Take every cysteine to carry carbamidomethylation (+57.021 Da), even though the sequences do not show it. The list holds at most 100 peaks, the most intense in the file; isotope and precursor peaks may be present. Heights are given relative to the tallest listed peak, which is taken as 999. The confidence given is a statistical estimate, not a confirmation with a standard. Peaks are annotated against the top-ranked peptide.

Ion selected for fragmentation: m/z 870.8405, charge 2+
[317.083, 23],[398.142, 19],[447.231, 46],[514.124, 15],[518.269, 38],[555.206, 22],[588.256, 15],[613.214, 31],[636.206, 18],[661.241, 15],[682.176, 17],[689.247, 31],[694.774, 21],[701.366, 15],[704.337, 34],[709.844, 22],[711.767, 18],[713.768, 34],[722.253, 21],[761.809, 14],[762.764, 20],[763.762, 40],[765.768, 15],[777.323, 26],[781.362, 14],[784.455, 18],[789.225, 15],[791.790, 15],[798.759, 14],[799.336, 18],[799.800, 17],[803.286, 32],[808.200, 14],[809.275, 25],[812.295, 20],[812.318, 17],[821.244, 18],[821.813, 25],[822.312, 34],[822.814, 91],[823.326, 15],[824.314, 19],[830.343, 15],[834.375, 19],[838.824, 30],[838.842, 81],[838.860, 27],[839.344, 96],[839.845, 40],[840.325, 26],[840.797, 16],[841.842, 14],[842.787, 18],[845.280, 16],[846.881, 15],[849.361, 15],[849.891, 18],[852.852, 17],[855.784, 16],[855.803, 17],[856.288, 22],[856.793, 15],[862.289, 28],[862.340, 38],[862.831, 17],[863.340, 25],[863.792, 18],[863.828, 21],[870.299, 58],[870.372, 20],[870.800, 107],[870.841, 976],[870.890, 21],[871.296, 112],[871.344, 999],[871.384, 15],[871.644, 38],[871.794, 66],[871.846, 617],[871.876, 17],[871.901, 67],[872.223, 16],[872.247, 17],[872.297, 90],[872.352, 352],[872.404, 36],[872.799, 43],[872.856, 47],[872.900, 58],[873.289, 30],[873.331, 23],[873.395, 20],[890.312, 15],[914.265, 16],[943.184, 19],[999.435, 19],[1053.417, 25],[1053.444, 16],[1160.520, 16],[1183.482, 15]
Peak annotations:
m/z 447.231: y3
m/z 518.269: y4
m/z 704.337: y6
m/z 822.312: y14 2+
m/z 689.247: b6
m/z 803.286: b7
m/z 890.312: b8
m/z 873.289: b8-NH3
m/z 838.842: precursor-CH4SO 2+
m/z 862.340: precursor-NH3 2+
m/z 870.841: precursor 2+
m/z 839.344: precursor-CH4SO 2+ 13C
m/z 839.845: precursor-CH4SO 2+ 13C2
m/z 871.344: precursor 2+ 13C
Likeliest peptide: PSSCQENSM(+15.99)ADAWNK
Chance of being right: 0.45
Alternatives: other [0.55]
Precursor neutral mass: 1739.666 Da

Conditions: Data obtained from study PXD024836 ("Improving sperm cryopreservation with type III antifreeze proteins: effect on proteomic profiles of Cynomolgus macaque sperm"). Experimental condition: organism: Macaca fascicularis; material: sperm. Digested with trypsin. Acquired on timsTOF Pro.